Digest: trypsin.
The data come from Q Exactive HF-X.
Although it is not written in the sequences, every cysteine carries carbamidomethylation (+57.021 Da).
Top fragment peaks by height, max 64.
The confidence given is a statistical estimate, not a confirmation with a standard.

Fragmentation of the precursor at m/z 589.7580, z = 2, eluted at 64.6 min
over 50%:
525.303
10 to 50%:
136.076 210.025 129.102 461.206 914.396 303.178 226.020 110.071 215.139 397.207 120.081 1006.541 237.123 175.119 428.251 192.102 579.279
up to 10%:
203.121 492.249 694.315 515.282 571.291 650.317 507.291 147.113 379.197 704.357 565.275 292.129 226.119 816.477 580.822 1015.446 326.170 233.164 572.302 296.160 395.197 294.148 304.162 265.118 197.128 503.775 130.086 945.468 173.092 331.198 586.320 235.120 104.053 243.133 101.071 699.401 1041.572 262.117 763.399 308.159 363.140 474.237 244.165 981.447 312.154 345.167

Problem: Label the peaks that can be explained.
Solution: {"175.119": "y(1)", "303.178": "y(2)", "565.275": "y(4)", "694.315": "y(5)", "914.396": "y(7)", "1015.446": "y(8)", "265.118": "b(2)", "237.123": "a(2)", "294.148": "a(3)", "101.071": "imm Q", "120.081": "imm F", "136.076": "imm Y"}

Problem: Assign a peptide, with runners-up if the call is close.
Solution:
1) YTGYEFDQR - 99%

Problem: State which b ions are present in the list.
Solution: b2.